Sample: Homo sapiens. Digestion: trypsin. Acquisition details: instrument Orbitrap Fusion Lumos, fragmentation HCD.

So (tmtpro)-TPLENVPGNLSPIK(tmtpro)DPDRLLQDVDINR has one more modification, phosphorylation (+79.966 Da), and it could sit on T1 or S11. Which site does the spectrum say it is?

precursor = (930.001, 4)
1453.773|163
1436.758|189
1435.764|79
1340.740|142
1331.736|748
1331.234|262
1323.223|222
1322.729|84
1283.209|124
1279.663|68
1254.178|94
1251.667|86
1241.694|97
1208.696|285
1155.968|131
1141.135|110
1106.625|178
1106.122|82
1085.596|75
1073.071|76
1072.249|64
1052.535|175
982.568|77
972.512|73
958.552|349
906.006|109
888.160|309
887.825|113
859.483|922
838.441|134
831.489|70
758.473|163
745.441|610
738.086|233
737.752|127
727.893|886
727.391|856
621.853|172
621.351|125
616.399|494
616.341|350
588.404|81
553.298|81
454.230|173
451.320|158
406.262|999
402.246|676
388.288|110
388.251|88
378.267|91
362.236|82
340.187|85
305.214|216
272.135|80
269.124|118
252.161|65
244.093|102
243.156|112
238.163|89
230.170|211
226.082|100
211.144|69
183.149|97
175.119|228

The site turns out to be S11: (tmtpro)-TPLENVPGNLS(ph)PIK(tmtpro)DPDRLLQDVDINR. Supporting ion data: b1 at 406.262, b4 at 745.441 and b5 at 859.483. Fit: S11, not T1.

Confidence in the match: 99%
Ion assignments: 406.262 b1, 859.483 b5, 727.893 y12(2+) 13C, 727.391 y12(2+), 1331.736 y21-H3PO4(2+) 13C, 402.246 y3, 745.441 b4, 616.399 b3, 616.341 y5, 958.552 b6, 1331.234 y21-H3PO4(2+), 738.086 y16(3+) 13C, 175.119 y1, 305.214 cleaved tag, 1436.758 y12-NH3, 1106.625 y16(2+) 13C, 454.230 int PLEN, 621.853 y10(2+) 13C, 758.473 int PIK(tmtpro)D, 1453.773 y12, 737.752 y16(3+), 621.351 y10(2+), 269.124 int PGN, 244.093 int EN, 226.082 int EN-H2O, 183.149 int PL-CO, 1241.694 y10, 378.267 a1, 340.187 int PLE, 1322.729 b10-NH3, 1106.122 y16(2+), 553.298 int PLENV, 588.404 a3, 272.135 y2-NH3, 1435.764 y12-H2O, 1085.596 y9, 972.512 y8, 831.489 a5, 211.144 int PL